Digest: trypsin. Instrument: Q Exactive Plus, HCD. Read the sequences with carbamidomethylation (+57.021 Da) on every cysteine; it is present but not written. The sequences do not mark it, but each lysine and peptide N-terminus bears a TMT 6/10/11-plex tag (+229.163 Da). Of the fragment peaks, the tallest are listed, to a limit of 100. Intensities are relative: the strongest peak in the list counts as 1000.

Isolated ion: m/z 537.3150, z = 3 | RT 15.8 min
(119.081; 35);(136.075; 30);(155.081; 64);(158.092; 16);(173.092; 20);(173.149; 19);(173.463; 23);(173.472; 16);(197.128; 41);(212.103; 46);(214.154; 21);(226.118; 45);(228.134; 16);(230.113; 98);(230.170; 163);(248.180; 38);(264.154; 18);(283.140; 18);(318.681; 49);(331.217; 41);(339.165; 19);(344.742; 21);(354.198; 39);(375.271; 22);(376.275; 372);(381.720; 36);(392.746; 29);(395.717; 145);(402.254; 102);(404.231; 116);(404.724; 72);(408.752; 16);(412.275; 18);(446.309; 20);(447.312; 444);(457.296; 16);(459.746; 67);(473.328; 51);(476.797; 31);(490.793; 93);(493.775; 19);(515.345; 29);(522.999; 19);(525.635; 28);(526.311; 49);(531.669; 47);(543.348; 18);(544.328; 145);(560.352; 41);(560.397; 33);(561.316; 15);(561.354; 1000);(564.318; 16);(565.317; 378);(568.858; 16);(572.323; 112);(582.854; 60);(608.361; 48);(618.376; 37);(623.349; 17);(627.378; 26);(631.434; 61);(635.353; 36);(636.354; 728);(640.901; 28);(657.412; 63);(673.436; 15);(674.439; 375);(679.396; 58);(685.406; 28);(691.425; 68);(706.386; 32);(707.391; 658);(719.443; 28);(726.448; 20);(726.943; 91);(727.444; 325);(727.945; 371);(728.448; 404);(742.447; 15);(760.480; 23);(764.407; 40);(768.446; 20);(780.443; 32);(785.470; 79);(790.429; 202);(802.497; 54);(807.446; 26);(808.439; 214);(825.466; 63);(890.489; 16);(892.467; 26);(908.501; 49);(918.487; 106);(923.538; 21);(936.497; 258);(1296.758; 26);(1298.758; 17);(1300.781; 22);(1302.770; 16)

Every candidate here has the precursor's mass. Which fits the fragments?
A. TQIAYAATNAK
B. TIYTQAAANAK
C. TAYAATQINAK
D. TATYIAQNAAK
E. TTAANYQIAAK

It's C: TAYAATQINAK. Looking at matched b and y ions, we get 4 for A, 4 for B, 12 for C, 4 for D and 4 for E.

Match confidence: secure
Identified fragments: 136.08 is imm Y, 155.08 is int. AT-H2O, 173.09 is int. AT, 212.10 is int. TQ-H2O, 228.13 is int. IN, 230.11 is int. TQ, 230.17 is tag ion, 331.22 is b1, 376.28 is y1, 402.25 is b2, 447.31 is y2, 544.33 is y3-NH3, 561.35 is y3, 565.32 is b3, 608.36 is a4, 636.35 is b4, 657.41 is y4-NH3, 674.44 is y4, 679.40 is a5, 707.39 is b5, 780.44 is a6, 785.47 is y5-NH3, 790.43 is b6-H2O, 802.50 is y5, 808.44 is b6, 908.50 is a7, 918.49 is b7-H2O, 936.50 is b7
Looks chimeric with: TKYEALAK, 3+, precursor 537.67. Ions: 560.40 is y3, 631.43 is y4, 760.48 is y5, 923.54 is y6